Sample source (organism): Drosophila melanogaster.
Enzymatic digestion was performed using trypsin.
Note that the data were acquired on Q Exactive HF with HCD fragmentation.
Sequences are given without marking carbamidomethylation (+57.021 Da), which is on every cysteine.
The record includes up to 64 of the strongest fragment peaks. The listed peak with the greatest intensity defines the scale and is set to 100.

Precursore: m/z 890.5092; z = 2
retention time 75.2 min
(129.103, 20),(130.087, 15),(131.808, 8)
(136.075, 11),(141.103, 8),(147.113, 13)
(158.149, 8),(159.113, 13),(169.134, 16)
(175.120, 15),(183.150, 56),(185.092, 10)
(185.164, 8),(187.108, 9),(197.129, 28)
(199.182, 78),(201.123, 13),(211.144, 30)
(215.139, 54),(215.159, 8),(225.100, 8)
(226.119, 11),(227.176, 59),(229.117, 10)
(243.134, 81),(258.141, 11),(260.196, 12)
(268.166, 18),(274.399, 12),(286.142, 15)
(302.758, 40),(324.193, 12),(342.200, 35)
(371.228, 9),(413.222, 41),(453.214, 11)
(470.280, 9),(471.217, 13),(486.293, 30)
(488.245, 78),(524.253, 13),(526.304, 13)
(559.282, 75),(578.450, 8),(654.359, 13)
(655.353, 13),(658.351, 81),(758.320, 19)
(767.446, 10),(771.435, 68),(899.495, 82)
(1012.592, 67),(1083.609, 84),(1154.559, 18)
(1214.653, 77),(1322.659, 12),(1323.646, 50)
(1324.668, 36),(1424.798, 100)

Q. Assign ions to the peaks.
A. {"y1": 175.120, "y4": 488.245, "y5": 559.282, "y6": 658.351, "y7": 771.435, "y8": 899.495, "y9": 1012.592, "y10": 1083.609, "y11": 1214.653, "y13": 1424.798, "b2": 227.176, "y4-NH3": 471.217, "a2": 199.182, "int PI-CO": 183.150, "int PS": 185.092, "int PI": 211.144, "int LE-CO": 215.139, "int LE": 243.134, "int VAP": 268.166, "int PIMA": 413.222, "int PIMAL": 526.304, "int PIMALQ": 654.359}

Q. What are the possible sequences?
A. LLEPIMALQIVAPSER, probability 0.99